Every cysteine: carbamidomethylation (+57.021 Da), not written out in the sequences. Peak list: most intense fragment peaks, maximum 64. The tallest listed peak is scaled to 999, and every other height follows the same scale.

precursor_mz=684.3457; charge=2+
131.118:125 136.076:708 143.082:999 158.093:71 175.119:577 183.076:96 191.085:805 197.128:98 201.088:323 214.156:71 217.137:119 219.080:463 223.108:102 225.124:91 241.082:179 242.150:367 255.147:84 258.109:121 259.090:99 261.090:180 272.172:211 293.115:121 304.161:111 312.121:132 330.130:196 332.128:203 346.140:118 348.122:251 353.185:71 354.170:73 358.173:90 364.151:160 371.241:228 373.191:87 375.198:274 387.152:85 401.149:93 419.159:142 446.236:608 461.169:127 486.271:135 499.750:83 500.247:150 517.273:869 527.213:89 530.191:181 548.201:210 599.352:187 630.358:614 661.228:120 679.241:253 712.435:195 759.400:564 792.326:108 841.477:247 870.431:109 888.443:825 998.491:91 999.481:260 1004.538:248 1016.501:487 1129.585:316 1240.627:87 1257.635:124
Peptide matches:
  [Acetyl]-ASYYEILDVPR | very high, 99%
Molecular formula: C63H94N14O20 | Precursor error: -0.0 ppm | Share of listed intensity explained: 24% | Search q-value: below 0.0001 | Protein match: DnaJ homolog subfamily B member 2 (DNAJB2, P25686) | Location: 2-12 | Neutral mass: 1366.677 Da | Residues whose order the peaks leave open: A1-S2
Explained peaks: imm Y = 136.076, y(1)-17 = 158.093, y(1) = 175.119, b(2)-18 = 183.076, b(2) = 201.088, y(2)-17 = 255.147, y(2) = 272.172, b(3)-18 = 346.140, b(3) = 364.151, y(3) = 371.241, y(4) = 486.271, b(4) = 527.213, y(5) = 599.352, y(6) = 712.435, y(7) = 841.477, y(8) = 1004.538

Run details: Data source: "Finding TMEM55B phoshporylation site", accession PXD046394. Sample from Homo sapiens. Conditions of this sample: strain: U2OS; material: cells; genotype: TMEM55B wild type-GFP expression (adenovirus); treatment: sodium arsenite; dose: 300 µM; time: 2 h; extract: GFP pull-down, gel band, chymotrypsin digest. MS/MS on Orbitrap Fusion Lumos, fragmentation by HCD.